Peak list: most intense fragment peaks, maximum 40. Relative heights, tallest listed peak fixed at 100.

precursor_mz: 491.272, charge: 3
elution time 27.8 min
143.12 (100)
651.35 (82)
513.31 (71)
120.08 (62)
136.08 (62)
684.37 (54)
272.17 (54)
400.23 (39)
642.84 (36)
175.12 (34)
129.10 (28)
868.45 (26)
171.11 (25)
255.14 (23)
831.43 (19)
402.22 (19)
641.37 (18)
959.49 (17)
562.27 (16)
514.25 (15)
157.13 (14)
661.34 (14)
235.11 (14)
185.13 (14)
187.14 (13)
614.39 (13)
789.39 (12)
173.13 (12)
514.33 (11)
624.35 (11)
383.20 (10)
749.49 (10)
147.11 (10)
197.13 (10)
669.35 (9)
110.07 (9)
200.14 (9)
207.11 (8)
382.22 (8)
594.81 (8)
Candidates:
#1 AVLREDFQIQPR	confident, 99%
Modifications: none
Elemental formula: C65H106N20O19
Calculated monoisotopic mass: 1470.7943 Da
Intensity explained: 66%
Bonds covered: 8 of 11
Protein match: Roundabout homolog 4 (ROBO4, Q8WZ75)
Location: 133-144
Order taken from the database: A1-V2, R4-D6
Assigned peaks:
F immonium	120.08
a2	143.12
b2	171.11
y1	175.12
y2-NH3	255.14
y2	272.17
y3-H2O	382.22
y3-NH3	383.20
y3	400.23
y4	513.31
y9 2+	594.81
y5-NH3	624.35
y5	641.37
y10-NH3 2+	642.84
y10 2+	651.35
b6	684.37
b7	831.43
b8	959.49

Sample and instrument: Taxonomy: Homo sapiens. Recorded for this sample: material: urine; clinical group: healthy; extract: protein fraction (ultrafiltration retentate, digested); fraction: fraction 6; method: LC-MS/MS, Q Exactive. Peptides were fragmented with HCD.